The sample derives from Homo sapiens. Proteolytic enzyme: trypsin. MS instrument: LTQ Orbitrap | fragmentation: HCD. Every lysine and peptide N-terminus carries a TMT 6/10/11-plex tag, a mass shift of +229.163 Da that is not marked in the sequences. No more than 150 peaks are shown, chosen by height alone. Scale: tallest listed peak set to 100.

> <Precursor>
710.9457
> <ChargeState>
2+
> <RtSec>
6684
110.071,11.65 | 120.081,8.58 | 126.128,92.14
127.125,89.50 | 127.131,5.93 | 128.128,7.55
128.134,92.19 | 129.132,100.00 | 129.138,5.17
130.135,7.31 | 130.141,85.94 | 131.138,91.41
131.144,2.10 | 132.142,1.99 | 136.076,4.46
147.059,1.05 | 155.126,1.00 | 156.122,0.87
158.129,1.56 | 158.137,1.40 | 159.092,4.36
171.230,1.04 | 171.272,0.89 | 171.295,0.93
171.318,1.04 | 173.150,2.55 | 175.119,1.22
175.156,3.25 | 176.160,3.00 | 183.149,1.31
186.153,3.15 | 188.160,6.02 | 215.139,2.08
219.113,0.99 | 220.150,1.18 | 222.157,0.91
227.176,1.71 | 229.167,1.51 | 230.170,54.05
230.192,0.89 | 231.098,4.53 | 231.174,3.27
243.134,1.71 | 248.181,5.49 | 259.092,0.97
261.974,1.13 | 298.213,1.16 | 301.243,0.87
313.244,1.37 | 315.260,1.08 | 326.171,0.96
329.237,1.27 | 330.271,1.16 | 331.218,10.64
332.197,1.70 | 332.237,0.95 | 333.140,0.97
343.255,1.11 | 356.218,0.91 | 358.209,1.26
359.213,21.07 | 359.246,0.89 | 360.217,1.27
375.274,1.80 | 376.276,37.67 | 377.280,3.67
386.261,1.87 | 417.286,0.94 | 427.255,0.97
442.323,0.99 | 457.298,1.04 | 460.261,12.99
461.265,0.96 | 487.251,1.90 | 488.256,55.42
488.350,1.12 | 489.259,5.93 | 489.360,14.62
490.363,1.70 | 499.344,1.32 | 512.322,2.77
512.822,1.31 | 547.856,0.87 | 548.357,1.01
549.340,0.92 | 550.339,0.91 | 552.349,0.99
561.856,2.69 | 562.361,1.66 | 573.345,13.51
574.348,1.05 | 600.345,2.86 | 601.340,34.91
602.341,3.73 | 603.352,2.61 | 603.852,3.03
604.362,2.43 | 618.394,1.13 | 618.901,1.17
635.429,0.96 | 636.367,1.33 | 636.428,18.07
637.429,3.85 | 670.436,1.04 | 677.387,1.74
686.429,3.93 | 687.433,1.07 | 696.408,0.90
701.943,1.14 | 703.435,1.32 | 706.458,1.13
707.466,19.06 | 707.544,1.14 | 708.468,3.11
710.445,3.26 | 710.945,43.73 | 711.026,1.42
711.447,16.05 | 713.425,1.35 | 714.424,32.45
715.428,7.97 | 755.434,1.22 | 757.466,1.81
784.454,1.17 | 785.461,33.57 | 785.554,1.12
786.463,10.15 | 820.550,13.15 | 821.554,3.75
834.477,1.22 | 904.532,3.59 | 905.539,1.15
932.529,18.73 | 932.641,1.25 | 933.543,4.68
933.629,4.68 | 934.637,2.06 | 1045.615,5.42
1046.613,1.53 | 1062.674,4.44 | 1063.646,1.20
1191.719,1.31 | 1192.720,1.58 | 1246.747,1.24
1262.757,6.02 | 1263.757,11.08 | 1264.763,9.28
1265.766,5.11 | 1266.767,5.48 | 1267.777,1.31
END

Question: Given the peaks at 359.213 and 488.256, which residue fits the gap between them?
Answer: A residue mass of 129.043, that of glutamate (E), matches the observed gap of 129.043.

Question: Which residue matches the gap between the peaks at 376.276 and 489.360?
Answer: gap=113.084; residue=leucine or isoleucine (L/I); residue mass=113.084

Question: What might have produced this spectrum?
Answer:
1. EEILAFIK	99%

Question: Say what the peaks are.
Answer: 376.276 is y1, 489.360 is y2, 636.428 is y3, 707.466 is y4, 820.550 is y5, 933.629 is y6, 1062.674 is y7, 359.213 is b1, 488.256 is b2, 601.340 is b3, 714.424 is b4, 785.461 is b5, 932.529 is b6, 1045.615 is b7, 359.246 is y1-NH3, 696.408 is b4-H2O, 331.218 is a1, 460.261 is a2, 573.345 is a3, 686.429 is a4, 757.466 is a5, 904.532 is a6, 701.943 is precursor-H2O²⁺, 710.945 is precursor²⁺, 215.139 is internal EI-CO, 219.113 is internal AF, 227.176 is internal IL, 243.134 is internal EI, 298.213 is internal ILA, 332.197 is internal LAF, 356.218 is internal EIL, 427.255 is internal EILA, 120.081 is F immonium, 230.170 is whole tag, 126.128 is reporter ion, 127.125 is reporter ion, 127.131 is reporter ion, 128.128 is reporter ion, 128.134 is reporter ion, 129.132 is reporter ion, 129.138 is reporter ion, 130.135 is reporter ion, 130.141 is reporter ion, 131.138 is reporter ion, 131.144 is reporter ion, 132.142 is reporter ion 13C, 231.174 is whole tag 13C, 360.217 is b1 13C, 377.280 is y1 13C, 461.265 is a2 13C, 489.259 is b2 13C, 490.363 is y2 13C, 574.348 is a3 13C, 602.341 is b3 13C, 637.429 is y3 13C, 687.433 is a4 13C, 708.468 is y4 13C, 711.447 is precursor²⁺ 13C, 715.428 is b4 13C, 786.463 is b5 13C, 821.554 is y5 13C, 905.539 is a6 13C, 934.637 is y6 13C, 1046.613 is b7 13C

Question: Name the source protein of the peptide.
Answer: Geranylgeranyl transferase type-2 subunit beta (RABGGTB, P53611), residues 69 to 76.

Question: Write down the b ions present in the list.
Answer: b1, b2, b3, b4, b5, b6 and b7.

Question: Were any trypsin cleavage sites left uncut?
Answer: None present.